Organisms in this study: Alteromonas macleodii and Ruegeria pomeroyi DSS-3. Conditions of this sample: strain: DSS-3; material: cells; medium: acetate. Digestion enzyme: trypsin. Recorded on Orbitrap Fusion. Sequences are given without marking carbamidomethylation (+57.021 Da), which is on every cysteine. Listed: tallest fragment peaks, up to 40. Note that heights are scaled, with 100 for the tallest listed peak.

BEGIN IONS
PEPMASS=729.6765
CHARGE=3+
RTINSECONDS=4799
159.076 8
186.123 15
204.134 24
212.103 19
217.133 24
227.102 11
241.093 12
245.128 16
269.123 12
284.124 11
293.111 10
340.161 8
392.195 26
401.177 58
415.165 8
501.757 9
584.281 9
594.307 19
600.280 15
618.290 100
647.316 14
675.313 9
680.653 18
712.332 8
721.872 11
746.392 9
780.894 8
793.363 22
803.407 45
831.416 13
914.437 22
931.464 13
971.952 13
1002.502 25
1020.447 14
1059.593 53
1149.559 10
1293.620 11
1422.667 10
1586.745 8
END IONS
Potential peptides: {"FPNGSVYEGSFAQGKPEGMGK": "secure"}
Modified residues: none; Chemical formula: C97H143N25O31S; Error: -1.2 ppm; Backbone bonds with an ion: 12 of 20; Order not fixed by the main ion series: N3-V6, G9-F11, P16-E17, G18-M19, G20-K21
Explained peaks:
204.134	y2
392.195	y4
618.290	y6
746.392	y7
803.407	y8
931.464	y9
1002.502	y10
501.757	y10^2
1293.620	y13
647.316	y13^2
1422.667	y14
793.363	y15^2
971.952	y19^2
680.653	y20^3
245.128	b2
186.123	y2-H2O
600.280	y6-H2O
914.437	y9-NH3
584.281	b6-H2O
1020.447	b10-H2O
217.133	a2
212.103	internal PN
227.102	internal PE
269.123	internal PNG
284.124	internal PEG
293.111	internal YE
415.165	internal PEGM